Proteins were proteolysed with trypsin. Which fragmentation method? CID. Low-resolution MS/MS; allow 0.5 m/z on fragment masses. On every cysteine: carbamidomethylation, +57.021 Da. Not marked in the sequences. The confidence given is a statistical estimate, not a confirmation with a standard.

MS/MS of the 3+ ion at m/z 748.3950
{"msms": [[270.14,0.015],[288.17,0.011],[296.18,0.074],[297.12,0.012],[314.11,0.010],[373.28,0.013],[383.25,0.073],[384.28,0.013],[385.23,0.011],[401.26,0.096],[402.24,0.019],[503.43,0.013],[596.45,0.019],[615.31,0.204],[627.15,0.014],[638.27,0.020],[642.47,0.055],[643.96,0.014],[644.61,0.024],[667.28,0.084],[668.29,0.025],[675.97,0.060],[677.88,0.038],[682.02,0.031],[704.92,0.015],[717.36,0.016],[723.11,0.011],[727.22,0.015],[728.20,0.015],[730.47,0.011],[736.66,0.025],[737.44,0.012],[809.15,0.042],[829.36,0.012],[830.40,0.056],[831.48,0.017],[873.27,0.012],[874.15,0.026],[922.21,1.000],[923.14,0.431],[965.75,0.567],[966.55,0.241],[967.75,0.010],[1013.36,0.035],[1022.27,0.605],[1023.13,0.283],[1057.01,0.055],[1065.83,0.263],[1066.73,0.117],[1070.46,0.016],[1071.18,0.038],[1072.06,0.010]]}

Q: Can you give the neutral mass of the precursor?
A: 2242.163 Da, where the mass equals 3 times (m/z − 1.00728).

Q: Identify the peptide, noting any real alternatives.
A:
- ISLSPEYVYSVSTFRELPR (confident)

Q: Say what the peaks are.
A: 677.88 y11++, 809.15 y13++, 922.21 y15++, 615.31 y15+++, 965.75 y16++, 1022.27 y17++, 682.02 y17+++, 1065.83 y18++, 401.26 b4, 296.18 b3-H2O, 383.25 b4-H2O, 384.28 b4-H2O isotope, 402.24 b4 isotope

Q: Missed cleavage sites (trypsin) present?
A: Missed sites: 1, after R15.

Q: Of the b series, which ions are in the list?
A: b4.

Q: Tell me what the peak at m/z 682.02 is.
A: The ion at m/z 682.02 is y17+++, corresponding to the last 17 residues (LSPEYVYSVSTFRELPR), charge 3+.